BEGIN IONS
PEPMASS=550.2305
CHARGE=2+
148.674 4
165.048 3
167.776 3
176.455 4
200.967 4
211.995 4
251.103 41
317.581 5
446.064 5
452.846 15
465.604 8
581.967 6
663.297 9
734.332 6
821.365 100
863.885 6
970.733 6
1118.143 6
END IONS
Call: DYSATEEER
Match confidence: very likely
Modified residues: none
Mass error: -0.1 ppm
Bond coverage: 3 of 8
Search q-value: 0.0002
Neutral mass: 1098.446 Da
Order not fixed by the main ion series: D1-Y2, T5-R9
Matched peaks: 251.103 a2, 663.297 y5, 734.332 y6, 821.365 y7

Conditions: The sample material stems from Arabidopsis thaliana. Co-immunoprecipitation with anti-YFP beads coupled to shotgun proteomics was used to identify proteins bound to the plastid protein MKIP1 in Arabidopsis lines expressing MKIP1-YFP, with untransformed wild-type (Col-0) plants as controls. Three independent experiments with multiple replicate plants were analysed separately. Recorded for this sample: strain: Col-0; extract: anti-YFP co-immunoprecipitate. Proteolysis was carried out with trypsin. Acquisition instrument: Q Exactive. Charge deconvolution was applied to those fragments whose charge was readable.